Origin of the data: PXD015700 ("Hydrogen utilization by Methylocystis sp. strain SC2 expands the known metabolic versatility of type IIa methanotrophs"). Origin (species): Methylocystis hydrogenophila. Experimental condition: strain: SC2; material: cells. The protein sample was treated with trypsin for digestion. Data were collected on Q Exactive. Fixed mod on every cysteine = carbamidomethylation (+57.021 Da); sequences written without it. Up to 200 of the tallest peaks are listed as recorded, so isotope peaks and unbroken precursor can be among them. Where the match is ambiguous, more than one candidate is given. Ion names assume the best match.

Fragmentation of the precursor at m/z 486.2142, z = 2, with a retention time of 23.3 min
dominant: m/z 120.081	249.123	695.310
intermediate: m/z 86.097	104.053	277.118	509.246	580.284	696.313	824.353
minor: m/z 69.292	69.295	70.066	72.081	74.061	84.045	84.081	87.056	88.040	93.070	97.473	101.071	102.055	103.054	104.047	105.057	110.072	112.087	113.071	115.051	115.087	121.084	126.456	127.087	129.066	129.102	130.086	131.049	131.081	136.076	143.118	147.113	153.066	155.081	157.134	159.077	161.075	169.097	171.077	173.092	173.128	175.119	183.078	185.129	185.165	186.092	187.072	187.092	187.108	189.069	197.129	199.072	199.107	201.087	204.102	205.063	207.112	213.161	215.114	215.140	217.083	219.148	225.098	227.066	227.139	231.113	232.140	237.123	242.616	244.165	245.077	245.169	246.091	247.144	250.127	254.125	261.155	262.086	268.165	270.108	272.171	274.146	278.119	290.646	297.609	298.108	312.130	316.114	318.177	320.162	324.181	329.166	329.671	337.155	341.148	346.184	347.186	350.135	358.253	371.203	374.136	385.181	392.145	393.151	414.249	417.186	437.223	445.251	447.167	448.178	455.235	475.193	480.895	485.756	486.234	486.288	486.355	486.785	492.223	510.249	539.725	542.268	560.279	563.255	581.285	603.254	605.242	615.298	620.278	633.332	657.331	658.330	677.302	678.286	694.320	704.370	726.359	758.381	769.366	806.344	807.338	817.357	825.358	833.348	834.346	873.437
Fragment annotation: [(232.140, "y2"), (346.184, "y3"), (509.246, "y4"), (580.284, "y5"), (290.646, "y5²⁺"), (695.310, "y6"), (824.353, "y7"), (277.118, "b2"), (392.145, "b3"), (215.114, "y2-NH3"), (492.223, "y4-NH3"), (563.255, "y5-NH3"), (677.302, "y6-H2O"), (678.286, "y6-NH3"), (806.344, "y7-H2O"), (374.136, "b3-H2O"), (249.123, "a2"), (159.077, "internal DA-CO"), (187.072, "internal DA"), (217.083, "internal ED-CO"), (227.066, "internal ED-H2O"), (245.077, "internal ED"), (316.114, "internal EDA"), (350.135, "internal DAY"), (84.045, "imm E-H2O"), (87.056, "imm N"), (88.040, "imm D"), (102.055, "imm E"), (112.087, "imm R-NH3"), (120.081, "imm F"), (136.076, "imm Y"), (121.084, "imm F 13C"), (250.127, "a2 13C"), (278.119, "b2 13C"), (347.186, "y3 13C"), (393.151, "b3 13C"), (510.249, "y4 13C"), (581.285, "y5 13C"), (696.313, "y6 13C"), (825.358, "y7 13C")]
Candidate: FEDAYNRG (0.99)
PTMs: none | Chemical formula: C42H58N12O15 | Intensity explained: 68% | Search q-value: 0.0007 | Neutral mass: 970.414 Da | Order not shown by the fragments: R7-G8